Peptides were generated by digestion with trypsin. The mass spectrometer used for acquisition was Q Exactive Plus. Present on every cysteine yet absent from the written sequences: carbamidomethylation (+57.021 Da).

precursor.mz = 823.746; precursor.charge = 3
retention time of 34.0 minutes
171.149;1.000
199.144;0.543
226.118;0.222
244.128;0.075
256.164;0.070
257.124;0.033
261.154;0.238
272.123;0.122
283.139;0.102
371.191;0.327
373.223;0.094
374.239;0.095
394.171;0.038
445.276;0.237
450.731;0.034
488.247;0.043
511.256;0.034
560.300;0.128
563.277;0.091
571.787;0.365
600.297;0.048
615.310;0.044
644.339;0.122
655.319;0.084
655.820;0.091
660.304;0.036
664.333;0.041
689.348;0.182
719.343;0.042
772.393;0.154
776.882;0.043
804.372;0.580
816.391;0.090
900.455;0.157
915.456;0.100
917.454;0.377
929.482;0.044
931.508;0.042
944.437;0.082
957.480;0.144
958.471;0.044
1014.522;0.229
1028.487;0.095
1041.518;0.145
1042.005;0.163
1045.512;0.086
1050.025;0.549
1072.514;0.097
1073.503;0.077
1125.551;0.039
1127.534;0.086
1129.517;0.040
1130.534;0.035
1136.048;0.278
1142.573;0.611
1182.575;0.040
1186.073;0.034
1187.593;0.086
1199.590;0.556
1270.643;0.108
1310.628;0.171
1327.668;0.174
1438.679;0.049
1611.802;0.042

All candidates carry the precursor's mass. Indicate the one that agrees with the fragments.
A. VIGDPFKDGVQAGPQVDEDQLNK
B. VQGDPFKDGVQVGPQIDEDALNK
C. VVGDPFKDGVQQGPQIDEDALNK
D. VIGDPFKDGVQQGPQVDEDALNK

Answer: C, VVGDPFKDGVQQGPQIDEDALNK.

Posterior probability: 0.99
Peak labels: {"171.149": "a2", "199.144": "b2", "226.118": "internal PQ", "244.128": "y2-17", "256.164": "b3", "257.124": "internal QQ", "261.154": "y2", "272.123": "internal VGD", "283.139": "internal QGP", "371.191": "b4", "373.223": "internal PFK", "374.239": "y3", "394.171": "y7-17(2+)", "445.276": "y4", "488.247": "internal DPFK", "560.300": "y5", "563.277": "b11-17(2+)", "571.787": "b11(2+)", "600.297": "y11(2+)", "615.310": "b6", "644.339": "internal PFKDGV", "655.319": "b13-18(2+)", "655.820": "b13-17(2+)", "664.333": "b13(2+)", "689.348": "y6", "719.343": "y13-18(2+)", "776.882": "b15(2+)", "804.372": "y7", "915.456": "b9", "917.454": "y8", "1014.522": "b10", "1028.487": "y9-17", "1041.518": "y19-17(2+)", "1045.512": "y9", "1050.025": "y19(2+)", "1125.551": "b11-17", "1127.534": "y21-17(2+)", "1136.048": "y21(2+)", "1142.573": "b11", "1182.575": "y11-17", "1199.590": "y11", "1270.643": "b12", "1310.628": "b13-17", "1327.668": "b13", "1438.679": "y13-17", "1611.802": "y15"}